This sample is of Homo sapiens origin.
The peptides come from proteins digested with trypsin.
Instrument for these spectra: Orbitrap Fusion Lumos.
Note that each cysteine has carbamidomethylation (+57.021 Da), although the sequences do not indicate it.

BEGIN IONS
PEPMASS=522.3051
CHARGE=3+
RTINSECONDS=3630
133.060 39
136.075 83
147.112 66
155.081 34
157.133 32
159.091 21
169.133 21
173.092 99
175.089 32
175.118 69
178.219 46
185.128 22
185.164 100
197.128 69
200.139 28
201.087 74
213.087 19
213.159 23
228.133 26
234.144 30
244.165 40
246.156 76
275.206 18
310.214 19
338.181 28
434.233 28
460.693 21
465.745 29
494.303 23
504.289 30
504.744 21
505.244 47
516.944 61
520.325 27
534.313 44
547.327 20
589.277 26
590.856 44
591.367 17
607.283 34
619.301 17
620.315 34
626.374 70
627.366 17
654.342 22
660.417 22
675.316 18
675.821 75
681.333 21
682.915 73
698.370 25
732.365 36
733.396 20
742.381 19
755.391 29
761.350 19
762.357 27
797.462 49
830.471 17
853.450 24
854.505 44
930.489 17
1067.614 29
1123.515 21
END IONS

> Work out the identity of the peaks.
147.11 = y1, 173.09 = a2, 201.09 = b2, 275.21 = y2, 534.31 = y9++, 590.86 = y10++, 626.37 = y11++, 682.92 = y12++, 854.51 = y7, 1067.61 = y9

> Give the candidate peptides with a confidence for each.
* AEIAINVHLDTLKK (99%)

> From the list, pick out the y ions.
y1, y2, y7, y9, y10, y11 and y12.

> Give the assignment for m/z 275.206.
m/z 275.206 is due to y2, that is, the last 2 residues (KK), charge 1+.

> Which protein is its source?
Cyclic nucleotide-gated channel alpha-1 (CNGA1, P29973), residues 459 to 472 (other genes whose proteins hold it: 1).